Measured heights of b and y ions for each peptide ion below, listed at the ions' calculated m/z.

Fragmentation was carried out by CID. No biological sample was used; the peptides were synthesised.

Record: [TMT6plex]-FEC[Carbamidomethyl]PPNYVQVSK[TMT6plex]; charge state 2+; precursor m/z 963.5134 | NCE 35
mz 1550.751 abund 14 [b11],
mz 1549.788 abund 15 [y11],
mz 1463.719 abund 19 [b10],
mz 1420.746 abund 33 [y10],
mz 1364.651 abund 16 [b9],
mz 1260.715 abund 100 [y9],
mz 1236.592 abund 20 [b8],
mz 1163.662 abund 18 [y8],
mz 1137.524 abund 16 [b7],
mz 1066.609 abund 6 [y7],
mz 974.460 abund 8 [b6],
mz 952.567 abund 7 [y6],
mz 860.417 abund 1 [b5],
mz 789.503 abund 21 [y5],
mz 775.398 abund 2 [y11(2+)],
mz 763.365 abund 6 [b4],
mz 710.876 abund 2 [y10(2+)],
mz 690.435 abund 24 [y4],
mz 666.312 abund 65 [b3],
mz 630.861 abund 23 [y9(2+)],
mz 562.376 abund 13 [y3],
mz 506.281 abund 41 [b2],
mz 463.308 abund 27 [y2],
mz 377.239 abund 14 [b1],
mz 376.276 abund 14 [y1]

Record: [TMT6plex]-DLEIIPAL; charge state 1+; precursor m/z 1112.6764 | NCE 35
mz 981.582 abund 8 [b7],
mz 910.545 abund 2 [b6],
mz 813.492 abund 100 [b5],
mz 700.408 abund 51 [b4],
mz 587.324 abund 24 [b3],
mz 458.281 abund 3 [b2],
mz 345.197 abund 2 [b1]

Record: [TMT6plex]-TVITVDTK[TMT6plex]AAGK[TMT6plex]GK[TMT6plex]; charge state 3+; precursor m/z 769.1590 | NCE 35
mz 989.651 abund 9 [y6],
mz 988.130 abund 21 [y13(2+)],
mz 965.601 abund 3 [b13(2+)],
mz 959.561 abund 2 [b7],
mz 938.595 abund 21 [y12(2+)],
mz 937.090 abund 7 [b12(2+)],
mz 918.614 abund 9 [y5],
mz 882.053 abund 19 [y11(2+)],
mz 858.513 abund 34 [b6],
mz 847.577 abund 9 [y4],
mz 831.529 abund 5 [y10(2+)],
mz 790.555 abund 2 [y3],
mz 781.995 abund 5 [y9(2+)],
mz 758.461 abund 5 [b11(2+)],
mz 743.486 abund 5 [b5],
mz 729.950 abund 10 [b10(2+)],
mz 724.482 abund 100 [y8(2+)],
mz 694.432 abund 7 [b9(2+)],
mz 673.958 abund 5 [y7(2+)],
mz 658.913 abund 14 [b8(2+)],
mz 644.418 abund 7 [b4],
mz 543.370 abund 10 [b3],
mz 495.329 abund 2 [y6(2+)],
mz 459.810 abund 2 [y5(2+)],
mz 433.297 abund 3 [y2],
mz 430.286 abund 9 [b2],
mz 376.276 abund 12 [y1],
mz 331.218 abund 7 [b1]

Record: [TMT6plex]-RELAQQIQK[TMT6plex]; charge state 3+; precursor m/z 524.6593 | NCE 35
mz 1068.636 abund 2 [b7],
mz 1057.657 abund 1 [y7],
mz 955.552 abund 4 [b6],
mz 873.536 abund 1 [y5],
mz 827.494 abund 6 [b5],
mz 745.477 abund 7 [y4],
mz 699.435 abund 12 [b4],
mz 628.398 abund 2 [b3],
mz 617.418 abund 21 [y3],
mz 598.851 abund 21 [b8(2+)],
mz 593.853 abund 2 [y8(2+)],
mz 534.822 abund 12 [b7(2+)],
mz 515.314 abund 35 [b2],
mz 504.334 abund 60 [y2],
mz 478.280 abund 100 [b6(2+)],
mz 472.790 abund 6 [y6(2+)],
mz 437.271 abund 4 [y5(2+)],
mz 414.250 abund 23 [b5(2+)],
mz 386.271 abund 2 [b1],
mz 376.276 abund 23 [y1],
mz 373.242 abund 2 [y4(2+)],
mz 350.221 abund 5 [b4(2+)],
mz 314.703 abund 2 [b3(2+)],
mz 309.213 abund 15 [y3(2+)],
mz 258.161 abund 4 [b2(2+)],
mz 252.671 abund 1 [y2(2+)],
mz 193.639 abund 1 [b1(2+)]

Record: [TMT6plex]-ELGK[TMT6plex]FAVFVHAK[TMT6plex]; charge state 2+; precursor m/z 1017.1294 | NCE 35
mz 1675.046 abund 26 [y11],
mz 1657.983 abund 29 [b11],
mz 1586.946 abund 64 [b10],
mz 1561.962 abund 31 [y10],
mz 1504.940 abund 4 [y9],
mz 1449.887 abund 100 [b9],
mz 1350.819 abund 58 [b8],
mz 1203.750 abund 58 [b7],
mz 1147.682 abund 31 [y8],
mz 1104.682 abund 50 [b6],
mz 1033.645 abund 27 [b5],
mz 1000.614 abund 66 [y7],
mz 929.577 abund 58 [y6],
mz 886.576 abund 65 [b4],
mz 838.027 abund 98 [y11(2+)],
mz 830.509 abund 78 [y5],
mz 829.495 abund 33 [b11(2+)],
mz 793.977 abund 13 [b10(2+)],
mz 781.485 abund 18 [y10(2+)],
mz 752.974 abund 24 [y9(2+)],
mz 725.447 abund 23 [b9(2+)],
mz 683.440 abund 32 [y4],
mz 675.913 abund 14 [b8(2+)],
mz 602.379 abund 3 [b7(2+)],
mz 584.372 abund 70 [y3],
mz 552.845 abund 7 [b6(2+)],
mz 529.318 abund 8 [b3],
mz 472.297 abund 12 [b2],
mz 447.313 abund 46 [y2],
mz 376.276 abund 53 [y1],
mz 359.213 abund 23 [b1]

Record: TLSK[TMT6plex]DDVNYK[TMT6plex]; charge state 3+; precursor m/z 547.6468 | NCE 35
mz 988.551 abund 4 [b7],
mz 982.504 abund 2 [y6],
mz 889.483 abund 12 [b6],
mz 867.477 abund 3 [y5],
mz 774.456 abund 11 [b5],
mz 770.443 abund 1 [y9(2+)],
mz 752.450 abund 15 [y4],
mz 713.901 abund 66 [y8(2+)],
mz 670.385 abund 9 [y7(2+)],
mz 659.429 abund 5 [b4],
mz 653.382 abund 100 [y3],
mz 633.332 abund 18 [b9(2+)],
mz 551.801 abund 2 [b8(2+)],
mz 539.339 abund 80 [y2],
mz 494.779 abund 34 [b7(2+)],
mz 491.756 abund 6 [y6(2+)],
mz 445.245 abund 21 [b6(2+)],
mz 434.242 abund 3 [y5(2+)],
mz 387.732 abund 7 [b5(2+)],
mz 376.729 abund 20 [y4(2+)],
mz 376.276 abund 75 [y1],
mz 330.218 abund 4 [b4(2+)],
mz 327.195 abund 8 [y3(2+)],
mz 302.171 abund 2 [b3],
mz 270.173 abund 2 [y2(2+)],
mz 215.139 abund 8 [b2],
mz 188.642 abund 2 [y1(2+)]